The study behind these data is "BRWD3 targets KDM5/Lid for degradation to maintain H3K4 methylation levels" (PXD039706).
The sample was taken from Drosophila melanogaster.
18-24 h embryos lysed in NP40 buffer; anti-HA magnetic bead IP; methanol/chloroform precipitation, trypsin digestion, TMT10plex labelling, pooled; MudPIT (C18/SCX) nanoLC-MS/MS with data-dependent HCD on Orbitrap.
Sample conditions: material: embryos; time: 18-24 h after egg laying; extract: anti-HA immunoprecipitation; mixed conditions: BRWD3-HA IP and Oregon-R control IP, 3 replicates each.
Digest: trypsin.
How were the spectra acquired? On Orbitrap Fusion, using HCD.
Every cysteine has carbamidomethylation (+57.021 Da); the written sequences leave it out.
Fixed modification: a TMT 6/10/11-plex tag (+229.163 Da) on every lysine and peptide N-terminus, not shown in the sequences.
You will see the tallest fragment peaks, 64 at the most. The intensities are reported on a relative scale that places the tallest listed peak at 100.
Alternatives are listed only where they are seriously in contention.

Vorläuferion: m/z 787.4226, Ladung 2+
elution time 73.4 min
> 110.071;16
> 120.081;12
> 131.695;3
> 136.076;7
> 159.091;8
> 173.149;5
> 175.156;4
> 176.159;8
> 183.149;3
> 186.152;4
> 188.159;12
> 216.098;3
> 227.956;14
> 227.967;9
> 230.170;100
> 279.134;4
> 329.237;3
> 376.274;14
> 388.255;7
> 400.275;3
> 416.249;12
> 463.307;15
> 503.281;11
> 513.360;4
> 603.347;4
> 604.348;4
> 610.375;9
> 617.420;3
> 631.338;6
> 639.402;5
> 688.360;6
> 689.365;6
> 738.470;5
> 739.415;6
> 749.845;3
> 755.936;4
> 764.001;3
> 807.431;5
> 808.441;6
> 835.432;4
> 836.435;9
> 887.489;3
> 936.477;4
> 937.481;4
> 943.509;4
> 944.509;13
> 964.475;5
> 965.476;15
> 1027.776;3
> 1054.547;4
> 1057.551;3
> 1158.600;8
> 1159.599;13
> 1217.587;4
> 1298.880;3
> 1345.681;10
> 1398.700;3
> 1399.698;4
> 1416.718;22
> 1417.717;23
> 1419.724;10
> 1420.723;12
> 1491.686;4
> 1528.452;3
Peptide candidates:
- WSQGFEFSK (prob. 0.99)
Elemental formula: C69[13C]8H110N14[15N]2O19
Calculated monoisotopic mass: 1572.8342 Da
Mass error: -2.3 ppm
Backbone bonds with an ion: 8 of 8
Source protein: Ubiquitin carboxyl-terminal hydrolase MINDY-3 homolog (mindy3, Q9VWN5)
Stretches of unproven order: none
Peaks accounted for: 120.081 [Imm-F], 159.091 [Imm-W], 230.170 [tag ion], 376.274 [y1], 388.255 [a1], 416.249 [b1], 463.307 [y2], 503.281 [b2], 603.347 [a3], 610.375 [y3], 631.338 [b3], 688.360 [b4], 739.415 [y4], 807.431 [a5], 835.432 [b5], 936.477 [a6], 937.481 [a6 iso1], 943.509 [y6], 964.475 [b6], 1054.547 [y7-NH3], 1158.600 [y8]